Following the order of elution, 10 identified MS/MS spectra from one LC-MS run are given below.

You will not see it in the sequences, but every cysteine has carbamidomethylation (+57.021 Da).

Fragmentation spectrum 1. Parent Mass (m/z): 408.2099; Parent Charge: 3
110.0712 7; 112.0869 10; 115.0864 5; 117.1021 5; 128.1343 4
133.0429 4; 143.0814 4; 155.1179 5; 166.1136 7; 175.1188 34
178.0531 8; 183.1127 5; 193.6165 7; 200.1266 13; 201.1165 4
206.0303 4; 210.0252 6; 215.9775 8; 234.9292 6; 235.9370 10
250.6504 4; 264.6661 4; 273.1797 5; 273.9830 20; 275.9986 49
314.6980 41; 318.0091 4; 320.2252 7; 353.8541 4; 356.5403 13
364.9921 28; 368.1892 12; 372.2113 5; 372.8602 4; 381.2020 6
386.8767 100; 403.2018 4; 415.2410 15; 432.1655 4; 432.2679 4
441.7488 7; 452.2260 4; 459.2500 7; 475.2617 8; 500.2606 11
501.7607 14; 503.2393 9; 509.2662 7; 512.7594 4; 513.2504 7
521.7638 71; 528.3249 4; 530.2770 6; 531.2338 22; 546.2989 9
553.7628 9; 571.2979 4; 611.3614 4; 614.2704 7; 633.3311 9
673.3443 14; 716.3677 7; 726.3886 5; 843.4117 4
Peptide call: VCRDM(+15.99)ITRR
Match probability: 0.90
Other candidates: none
Identified fragments:
- y1+, 175.1188
- y2++, 166.1136
- y3+, 432.2679
- y4++, 273.1797
- b4+, 531.2338
- y3-NH3+, 415.2410
- y4-NH3+, 528.3249
- y4-NH3++, 264.6661
- y8-NH3++, 553.7628
- b5-CH4SO+, 614.2704
- a4+, 503.2393
- p-CH4SO+++, 386.8767
- Imm-R-NH3, 112.0869
- Imm-C(cam), 133.0429

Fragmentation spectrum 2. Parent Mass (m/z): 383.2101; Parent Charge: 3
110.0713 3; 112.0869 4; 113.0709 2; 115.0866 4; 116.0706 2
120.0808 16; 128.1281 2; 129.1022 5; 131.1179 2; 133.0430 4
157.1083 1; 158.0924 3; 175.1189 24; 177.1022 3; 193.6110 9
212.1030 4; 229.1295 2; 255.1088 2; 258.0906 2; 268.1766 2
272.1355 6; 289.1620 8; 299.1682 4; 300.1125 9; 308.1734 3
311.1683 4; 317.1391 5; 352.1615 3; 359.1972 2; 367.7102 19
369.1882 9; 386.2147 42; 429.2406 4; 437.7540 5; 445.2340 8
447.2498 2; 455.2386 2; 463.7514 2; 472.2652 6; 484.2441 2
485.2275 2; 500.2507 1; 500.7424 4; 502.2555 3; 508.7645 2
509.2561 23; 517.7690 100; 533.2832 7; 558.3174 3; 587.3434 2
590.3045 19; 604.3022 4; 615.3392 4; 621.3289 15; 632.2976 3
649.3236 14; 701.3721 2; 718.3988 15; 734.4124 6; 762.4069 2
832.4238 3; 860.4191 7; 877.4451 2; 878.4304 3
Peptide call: ICRKGFPNR
Match probability: 0.99
Other candidates: none
Identified fragments:
- y1+, 175.1189
- y2+, 289.1620
- y3+, 386.2147
- y3++, 193.6110
- y4+, 533.2832
- y5+, 590.3045
- y6+, 718.3988
- y7++, 437.7540
- y8++, 517.7690
- b4+, 558.3174
- b5+, 615.3392
- b5++, 308.1734
- b6+, 762.4069
- y1-H2O+, 157.1083
- y1-NH3+, 158.0924
- y2-NH3+, 272.1355
- y3-NH3+, 369.1882
- y6-NH3+, 701.3721
- y7-NH3++, 429.2406
- y8-NH3++, 509.2561
- b5-H2O++, 299.1682
- a5+, 587.3434
- a6+, 734.4124
- int(PN), 212.1030
- int(CR), 317.1391
- int(CRK), 445.2340
- int(CRKG), 502.2555
- Imm-R-NH3, 112.0869
- Imm-F, 120.0808
- Imm-C(cam), 133.0430

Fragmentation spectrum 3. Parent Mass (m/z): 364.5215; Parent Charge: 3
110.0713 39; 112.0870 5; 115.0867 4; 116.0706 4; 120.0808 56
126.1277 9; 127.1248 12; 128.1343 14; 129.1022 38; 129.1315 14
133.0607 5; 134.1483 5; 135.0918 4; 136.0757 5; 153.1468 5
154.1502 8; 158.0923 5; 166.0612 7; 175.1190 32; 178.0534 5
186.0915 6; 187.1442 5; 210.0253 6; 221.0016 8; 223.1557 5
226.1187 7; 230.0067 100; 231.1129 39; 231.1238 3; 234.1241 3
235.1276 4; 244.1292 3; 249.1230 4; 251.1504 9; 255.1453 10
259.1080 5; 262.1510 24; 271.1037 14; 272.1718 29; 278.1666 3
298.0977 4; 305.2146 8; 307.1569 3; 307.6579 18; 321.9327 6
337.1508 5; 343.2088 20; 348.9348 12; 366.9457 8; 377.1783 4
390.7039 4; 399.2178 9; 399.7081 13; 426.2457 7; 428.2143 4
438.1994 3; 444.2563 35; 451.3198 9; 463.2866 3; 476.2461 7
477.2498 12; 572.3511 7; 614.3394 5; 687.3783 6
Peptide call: EFQDKTAPR
Match probability: 0.99
Other candidates: none
Identified fragments:
- y1+, 175.1190
- y2+, 272.1718
- y3+, 343.2088
- y4+, 444.2563
- y5+, 572.3511
- y6+, 687.3783
- y1-NH3+, 158.0923
- y2-NH3+, 255.1453
- y4-H2O+, 426.2457
- y5-NH3++, 278.1666
- y7-H2O++, 399.2178
- y7-NH3++, 399.7081
- b2-H2O+, 259.1080
- a2+, 249.1230
- a3+, 377.1783
- Imm-R-NH3, 112.0870
- Imm-F, 120.0808

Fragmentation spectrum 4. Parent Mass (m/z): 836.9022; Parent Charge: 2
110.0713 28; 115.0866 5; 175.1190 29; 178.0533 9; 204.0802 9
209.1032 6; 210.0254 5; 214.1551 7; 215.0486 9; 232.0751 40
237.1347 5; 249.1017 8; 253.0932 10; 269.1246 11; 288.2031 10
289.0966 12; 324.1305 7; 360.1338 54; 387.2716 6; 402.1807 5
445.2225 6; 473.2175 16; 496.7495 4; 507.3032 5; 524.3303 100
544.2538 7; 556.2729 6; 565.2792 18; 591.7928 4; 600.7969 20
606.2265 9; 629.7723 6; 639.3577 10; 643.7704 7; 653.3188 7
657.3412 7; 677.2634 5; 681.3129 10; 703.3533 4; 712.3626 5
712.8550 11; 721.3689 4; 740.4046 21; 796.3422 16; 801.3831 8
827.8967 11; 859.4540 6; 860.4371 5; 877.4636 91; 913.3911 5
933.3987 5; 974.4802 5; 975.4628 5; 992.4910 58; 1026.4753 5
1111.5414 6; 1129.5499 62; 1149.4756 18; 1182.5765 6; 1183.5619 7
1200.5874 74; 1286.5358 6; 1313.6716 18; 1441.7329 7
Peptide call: ACQIAHDHTDHVIR
Match probability: 0.99
Other candidates: none
Identified fragments:
- y1+, 175.1190
- y2+, 288.2031
- y3+, 387.2716
- y4+, 524.3303
- y5+, 639.3577
- y6+, 740.4046
- y7+, 877.4636
- y8+, 992.4910
- y8++, 496.7495
- y9+, 1129.5499
- y9++, 565.2792
- y10+, 1200.5874
- y10++, 600.7969
- y11+, 1313.6716
- y11++, 657.3412
- y12+, 1441.7329
- y12++, 721.3689
- y13++, 801.3831
- b2+, 232.0751
- b3+, 360.1338
- b4+, 473.2175
- b5+, 544.2538
- b6+, 681.3129
- b7+, 796.3422
- b8+, 933.3987
- b10+, 1149.4756
- b11+, 1286.5358
- b11++, 643.7704
- y4-NH3+, 507.3032
- y7-H2O+, 859.4540
- y7-NH3+, 860.4371
- y8-H2O+, 974.4802
- y8-NH3+, 975.4628
- y9-H2O+, 1111.5414
- y9-H2O++, 556.2729
- y10-H2O+, 1182.5765
- y10-NH3+, 1183.5619
- y10-H2O++, 591.7928
- y12-H2O++, 712.3626
- y12-NH3++, 712.8550
- a2+, 204.0802
- a4+, 445.2225
- a6+, 653.3188
- p-H2O++, 827.8967
- int(AH), 209.1032
- int(HV), 237.1347
- int(HD), 253.0932
- int(CQ), 289.0966
- int(AHD), 324.1305
- int(CQI), 402.1807
- Imm-H, 110.0713

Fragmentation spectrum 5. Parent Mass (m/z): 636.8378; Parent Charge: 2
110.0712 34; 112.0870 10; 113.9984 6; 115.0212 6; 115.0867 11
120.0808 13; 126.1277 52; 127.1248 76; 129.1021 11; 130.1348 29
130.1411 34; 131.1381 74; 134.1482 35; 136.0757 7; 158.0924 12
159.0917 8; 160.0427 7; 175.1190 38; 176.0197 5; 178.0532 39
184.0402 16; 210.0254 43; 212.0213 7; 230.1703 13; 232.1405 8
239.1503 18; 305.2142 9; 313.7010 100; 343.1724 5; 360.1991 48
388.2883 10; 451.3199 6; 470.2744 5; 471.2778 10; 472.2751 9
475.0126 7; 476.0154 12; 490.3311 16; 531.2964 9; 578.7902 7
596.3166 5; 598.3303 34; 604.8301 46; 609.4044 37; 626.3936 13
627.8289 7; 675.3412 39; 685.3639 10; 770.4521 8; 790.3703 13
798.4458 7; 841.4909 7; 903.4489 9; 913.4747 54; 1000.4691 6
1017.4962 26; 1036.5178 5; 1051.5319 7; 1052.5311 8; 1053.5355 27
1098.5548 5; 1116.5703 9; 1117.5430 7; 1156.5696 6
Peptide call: VRNLDSLDQGR
Match probability: 0.99
Other candidates: none
Identified fragments:
- y1+, 175.1190
- y2+, 232.1405
- y3+, 360.1991
- y6+, 675.3412
- y7+, 790.3703
- y8+, 903.4489
- y9+, 1017.4962
- b5+, 598.3303
- b6+, 685.3639
- b7+, 798.4458
- b8+, 913.4747
- b10+, 1098.5548
- y1-NH3+, 158.0924
- y3-NH3+, 343.1724
- y9-NH3+, 1000.4691
- y10-NH3+, 1156.5696
- y10-NH3++, 578.7902
- b2-NH3+, 239.1503
- a7+, 770.4521
- p-H2O++, 627.8289
- Imm-R-NH3, 112.0870

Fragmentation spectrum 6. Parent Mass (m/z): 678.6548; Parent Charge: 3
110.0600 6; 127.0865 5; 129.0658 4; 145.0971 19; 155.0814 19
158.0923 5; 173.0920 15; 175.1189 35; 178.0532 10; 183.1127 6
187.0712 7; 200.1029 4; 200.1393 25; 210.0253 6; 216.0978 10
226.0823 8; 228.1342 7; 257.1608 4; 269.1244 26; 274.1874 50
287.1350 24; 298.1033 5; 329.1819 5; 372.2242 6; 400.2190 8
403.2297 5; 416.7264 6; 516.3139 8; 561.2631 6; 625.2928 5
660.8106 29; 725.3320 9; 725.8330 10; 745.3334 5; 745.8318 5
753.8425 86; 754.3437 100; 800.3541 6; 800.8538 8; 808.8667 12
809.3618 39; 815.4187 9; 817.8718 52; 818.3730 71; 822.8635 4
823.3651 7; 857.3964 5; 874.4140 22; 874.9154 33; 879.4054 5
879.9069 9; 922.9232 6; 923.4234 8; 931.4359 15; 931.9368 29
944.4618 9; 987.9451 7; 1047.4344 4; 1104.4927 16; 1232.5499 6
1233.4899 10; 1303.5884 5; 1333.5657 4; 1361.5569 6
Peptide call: ATNLQGEAQCECRLEVR
Match probability: 0.99
Other candidates: none
Identified fragments:
- y1+, 175.1189
- y2+, 274.1874
- y3+, 403.2297
- y4+, 516.3139
- y6++, 416.7264
- y8++, 561.2631
- y9++, 625.2928
- y10++, 660.8106
- y11++, 725.3320
- y12++, 753.8425
- y13++, 817.8718
- y14++, 874.4140
- y15++, 931.4359
- b2+, 173.0920
- b3+, 287.1350
- b4+, 400.2190
- y1-NH3+, 158.0923
- y2-NH3+, 257.1608
- y6-NH3+, 815.4187
- y7-NH3+, 944.4618
- y8-NH3+, 1104.4927
- y9-NH3+, 1232.5499
- y10-NH3+, 1303.5884
- y12-NH3++, 745.3334
- y13-H2O++, 808.8667
- y13-NH3++, 809.3618
- y15-NH3++, 922.9232
- b2-H2O+, 155.0814
- b3-H2O+, 269.1244
- a2+, 145.0971
- a4+, 372.2242
- int(GE), 187.0712
- int(AQ), 200.1029
- int(NL-CO), 200.1393
- int(TN), 216.0978
- int(NL), 228.1342
- int(TNL), 329.1819
- y11++ isotope, 725.8330
- y12-NH3++ isotope, 745.8318
- y12++ isotope, 754.3437
- y13++ isotope, 818.3730
- y14++ isotope, 874.9154
- y15-NH3++ isotope, 923.4234
- y15++ isotope, 931.9368

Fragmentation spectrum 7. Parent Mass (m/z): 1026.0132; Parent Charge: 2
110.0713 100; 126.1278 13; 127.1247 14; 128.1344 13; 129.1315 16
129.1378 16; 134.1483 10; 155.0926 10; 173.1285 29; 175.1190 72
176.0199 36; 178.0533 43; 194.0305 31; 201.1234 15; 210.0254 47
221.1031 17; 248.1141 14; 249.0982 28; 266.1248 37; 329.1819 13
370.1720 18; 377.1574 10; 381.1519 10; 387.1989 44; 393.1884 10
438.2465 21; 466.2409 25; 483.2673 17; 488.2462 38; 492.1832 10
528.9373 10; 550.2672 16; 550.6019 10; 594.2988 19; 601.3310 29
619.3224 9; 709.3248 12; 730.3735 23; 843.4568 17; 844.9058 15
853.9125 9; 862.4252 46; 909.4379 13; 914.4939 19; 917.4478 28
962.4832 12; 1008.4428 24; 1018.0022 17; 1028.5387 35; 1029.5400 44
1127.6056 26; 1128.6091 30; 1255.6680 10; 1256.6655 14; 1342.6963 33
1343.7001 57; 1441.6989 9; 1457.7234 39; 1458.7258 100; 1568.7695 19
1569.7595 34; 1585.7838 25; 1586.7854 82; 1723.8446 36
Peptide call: TVQHQDSQVNALEITPDR
Match probability: 0.99
Other candidates: none
Identified fragments:
- y1+, 175.1190
- y3+, 387.1989
- y4+, 488.2462
- y5+, 601.3310
- y6+, 730.3735
- y7+, 843.4568
- y8+, 914.4939
- y9+, 1028.5387
- y10+, 1127.6056
- y11+, 1255.6680
- y12+, 1342.6963
- y13+, 1457.7234
- y14+, 1585.7838
- b2+, 201.1234
- b3+, 329.1819
- b4+, 466.2409
- b5+, 594.2988
- b6+, 709.3248
- y3-NH3+, 370.1720
- y16-NH3++, 917.4478
- a2+, 173.1285
- a4+, 438.2465
- int(QH), 266.1248
- int(HQD), 381.1519
- Imm-H, 110.0713
- y9+ isotope, 1029.5400
- y10+ isotope, 1128.6091
- y11+ isotope, 1256.6655

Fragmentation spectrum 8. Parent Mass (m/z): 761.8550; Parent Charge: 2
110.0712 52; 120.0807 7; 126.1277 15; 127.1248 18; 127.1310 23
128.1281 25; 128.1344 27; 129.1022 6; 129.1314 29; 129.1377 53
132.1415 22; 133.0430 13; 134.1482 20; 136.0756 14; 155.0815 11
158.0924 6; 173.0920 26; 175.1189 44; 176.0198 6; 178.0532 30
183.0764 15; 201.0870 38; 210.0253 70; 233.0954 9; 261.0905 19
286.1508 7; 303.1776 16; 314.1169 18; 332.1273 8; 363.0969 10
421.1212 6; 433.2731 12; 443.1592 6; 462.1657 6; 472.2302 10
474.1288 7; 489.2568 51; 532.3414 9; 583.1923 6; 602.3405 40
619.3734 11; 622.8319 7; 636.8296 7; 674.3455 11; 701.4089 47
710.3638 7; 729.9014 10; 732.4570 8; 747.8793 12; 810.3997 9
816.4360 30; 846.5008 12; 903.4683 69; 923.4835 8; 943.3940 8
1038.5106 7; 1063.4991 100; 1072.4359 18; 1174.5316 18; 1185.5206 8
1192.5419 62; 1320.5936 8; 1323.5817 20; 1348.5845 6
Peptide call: (-17.03)-QGCRDLTEELYR
Match probability: 0.90
Other candidates: none
Identified fragments:
- y1+, 175.1189
- y6+, 810.3997
- y7+, 923.4835
- y8+, 1038.5106
- b8+, 943.3940
- b9+, 1072.4359
- b10+, 1185.5206
- b11+, 1348.5845
- y1-NH3+, 158.0924
- b5-NH3+, 583.1923
- a11+, 1320.5936
- Imm-C(cam), 133.0430
- Imm-Y, 136.0756

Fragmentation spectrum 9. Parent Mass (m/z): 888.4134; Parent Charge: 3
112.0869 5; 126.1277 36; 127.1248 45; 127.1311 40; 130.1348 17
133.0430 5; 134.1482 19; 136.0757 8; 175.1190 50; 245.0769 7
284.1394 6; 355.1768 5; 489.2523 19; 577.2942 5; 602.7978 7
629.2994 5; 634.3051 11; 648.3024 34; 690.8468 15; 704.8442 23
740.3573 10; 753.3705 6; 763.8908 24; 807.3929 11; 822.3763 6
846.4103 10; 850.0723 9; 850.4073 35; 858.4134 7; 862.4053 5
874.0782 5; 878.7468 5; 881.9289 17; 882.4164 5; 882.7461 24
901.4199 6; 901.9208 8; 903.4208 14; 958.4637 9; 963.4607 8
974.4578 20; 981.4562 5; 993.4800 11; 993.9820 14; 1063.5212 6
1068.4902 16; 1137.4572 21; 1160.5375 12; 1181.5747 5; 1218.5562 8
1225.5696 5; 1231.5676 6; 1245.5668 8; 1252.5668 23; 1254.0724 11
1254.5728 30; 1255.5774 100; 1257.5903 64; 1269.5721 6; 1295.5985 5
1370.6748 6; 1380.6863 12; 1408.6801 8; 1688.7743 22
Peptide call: DENYRALCDVGTAISCSRVFSSR
Match probability: 0.90
Other candidates: none
Identified fragments:
- y1+, 175.1190
- y12+, 1370.6748
- y14++, 763.8908
- y16++, 901.4199
- y18++, 993.4800
- y22+++, 850.0723
- b2+, 245.0769
- b7+, 862.4053
- b9+, 1137.4572
- y8-NH3+, 981.4562
- y9-NH3+, 1068.4902
- y10-NH3+, 1181.5747
- p-H2O+++, 882.4164
- p-NH3+++, 882.7461
- Imm-R-NH3, 112.0869
- Imm-C(cam), 133.0430
- Imm-Y, 136.0757
- y16++ isotope, 901.9208
- y18++ isotope, 993.9820

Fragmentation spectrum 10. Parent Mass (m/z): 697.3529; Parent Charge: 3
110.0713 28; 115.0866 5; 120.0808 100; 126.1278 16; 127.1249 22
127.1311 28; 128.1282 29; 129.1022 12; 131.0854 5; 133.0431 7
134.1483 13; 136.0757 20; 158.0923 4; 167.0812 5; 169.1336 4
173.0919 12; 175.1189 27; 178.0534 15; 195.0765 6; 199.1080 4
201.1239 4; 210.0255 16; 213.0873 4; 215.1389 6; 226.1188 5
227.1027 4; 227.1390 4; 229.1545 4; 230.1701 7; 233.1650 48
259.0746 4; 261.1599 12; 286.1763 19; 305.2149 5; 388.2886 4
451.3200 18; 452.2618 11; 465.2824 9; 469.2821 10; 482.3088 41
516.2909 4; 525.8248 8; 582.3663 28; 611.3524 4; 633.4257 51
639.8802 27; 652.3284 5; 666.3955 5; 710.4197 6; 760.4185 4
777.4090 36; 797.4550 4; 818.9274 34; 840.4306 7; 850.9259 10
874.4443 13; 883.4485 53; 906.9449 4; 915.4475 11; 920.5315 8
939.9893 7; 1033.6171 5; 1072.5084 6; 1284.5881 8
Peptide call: FLEM(+15.99)CDDLLARVEPPLR
Match probability: 0.99
Other candidates: none
Identified fragments:
- y1+, 175.1189
- y4+, 482.3088
- y5+, 611.3524
- y6+, 710.4197
- y8++, 469.2821
- y9++, 525.8248
- y10++, 582.3663
- y11++, 639.8802
- y13++, 777.4090
- y14++, 850.9259
- y15++, 915.4475
- b2+, 261.1599
- y1-NH3+, 158.0923
- y4-NH3+, 465.2824
- y8-NH3+, 920.5315
- y9-NH3+, 1033.6171
- y14-CH4SO++, 818.9274
- y15-CH4SO++, 883.4485
- a2+, 233.1650
- int(EP-CO), 199.1080
- int(EP), 227.1027
- Imm-F, 120.0808
- Imm-C(cam), 133.0431

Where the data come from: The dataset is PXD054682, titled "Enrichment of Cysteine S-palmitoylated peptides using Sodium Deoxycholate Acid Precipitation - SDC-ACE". Species in the dataset: Acyrthosiphon pisum and Mus musculus. The study introduces SDC-ACE, an enrichment method for S-palmitoylated peptides based on their co-precipitation with sodium deoxycholate under acidic conditions. It is applied to mouse brain, to six mouse tissues compared by TMTpro labelling, and to brains of diabetic db/db mice versus wild type. Sample conditions: material: tissue membrane protein fraction (pooled TMT mix of six tissues); tmt channels: kidney, heart, brain, liver, brown adipose tissue, white adipose tissue (2 replicates each), tissue mixture; extract: SDC-ACE enriched de-palmitoylated peptides; method: TMTpro labelling, high pH RP fractionation, Orbitrap Exploris 480, HCD; fraction: high pH fraction 02. Proteolysis was carried out with trypsin. Fragmentation | HCD.